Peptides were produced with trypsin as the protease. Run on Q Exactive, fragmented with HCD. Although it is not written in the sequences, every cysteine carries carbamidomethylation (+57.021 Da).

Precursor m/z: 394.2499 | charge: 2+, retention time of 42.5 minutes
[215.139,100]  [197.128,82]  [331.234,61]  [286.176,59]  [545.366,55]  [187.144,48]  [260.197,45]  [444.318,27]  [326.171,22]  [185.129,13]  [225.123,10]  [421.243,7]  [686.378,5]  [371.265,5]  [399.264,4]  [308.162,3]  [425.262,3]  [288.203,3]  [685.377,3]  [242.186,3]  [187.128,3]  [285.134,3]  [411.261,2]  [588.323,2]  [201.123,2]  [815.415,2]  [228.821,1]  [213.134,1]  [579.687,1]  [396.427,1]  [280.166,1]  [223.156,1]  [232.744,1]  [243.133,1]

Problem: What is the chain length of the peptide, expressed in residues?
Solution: Residues: 7.

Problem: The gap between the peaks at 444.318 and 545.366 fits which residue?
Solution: The match is threonine (T): gap 101.048, residue mass 101.048.

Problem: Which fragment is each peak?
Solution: {"260.20": "y2", "331.23": "y3", "444.32": "y4", "545.37": "y5", "243.13": "b2", "242.19": "y2-H2O", "225.12": "b2-H2O", "326.17": "b3-H2O", "215.14": "a2", "185.13": "internal LA", "286.18": "internal TLA"}

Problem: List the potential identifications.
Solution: EITLAIK - 0.98

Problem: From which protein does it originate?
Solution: Flagellar attachment zone protein 1 conserved domain-containing protein (LMXM_26_1960, E9AYH6), residues 499 to 505.

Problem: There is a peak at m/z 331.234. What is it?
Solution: m/z 331.234 is identified as y3, representing the last 3 residues (AIK), charge 1+.